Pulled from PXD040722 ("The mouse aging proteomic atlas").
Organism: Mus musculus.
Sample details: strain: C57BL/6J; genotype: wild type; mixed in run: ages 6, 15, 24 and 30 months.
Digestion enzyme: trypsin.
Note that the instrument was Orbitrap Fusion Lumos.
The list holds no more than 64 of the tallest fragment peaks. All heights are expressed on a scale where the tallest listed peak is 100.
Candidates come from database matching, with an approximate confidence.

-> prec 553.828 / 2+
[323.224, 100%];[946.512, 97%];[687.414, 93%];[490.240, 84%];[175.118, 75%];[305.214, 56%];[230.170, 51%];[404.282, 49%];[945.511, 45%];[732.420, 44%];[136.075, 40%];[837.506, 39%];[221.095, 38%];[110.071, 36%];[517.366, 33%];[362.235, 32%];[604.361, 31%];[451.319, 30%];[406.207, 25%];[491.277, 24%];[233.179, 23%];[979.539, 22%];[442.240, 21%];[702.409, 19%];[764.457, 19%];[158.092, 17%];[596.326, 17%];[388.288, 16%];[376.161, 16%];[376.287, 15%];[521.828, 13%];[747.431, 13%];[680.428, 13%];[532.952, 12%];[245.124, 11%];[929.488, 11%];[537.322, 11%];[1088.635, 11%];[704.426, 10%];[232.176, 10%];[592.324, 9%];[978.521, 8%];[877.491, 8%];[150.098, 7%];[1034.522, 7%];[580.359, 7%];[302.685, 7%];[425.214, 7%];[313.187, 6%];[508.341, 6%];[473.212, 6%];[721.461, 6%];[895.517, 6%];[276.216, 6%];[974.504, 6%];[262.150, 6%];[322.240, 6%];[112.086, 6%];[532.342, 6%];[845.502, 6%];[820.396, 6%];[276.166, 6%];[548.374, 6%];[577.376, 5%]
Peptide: [+304.2071]-DALQISR (65%) / [+304.2071]-DALQLSR (30%)
Observed mass: 1105.641 Da
Fragment annotation for the first candidate: 175.118 y1, 262.150 y2, 687.414 y6, 491.277 b2, 604.361 b3, 732.420 b4, 845.502 b5, 158.092 y1-NH3, 245.124 y2-NH3, 704.426 a4, 313.187 ALQ internal, 112.086 imm(R-NH3), 305.214 cleaved tag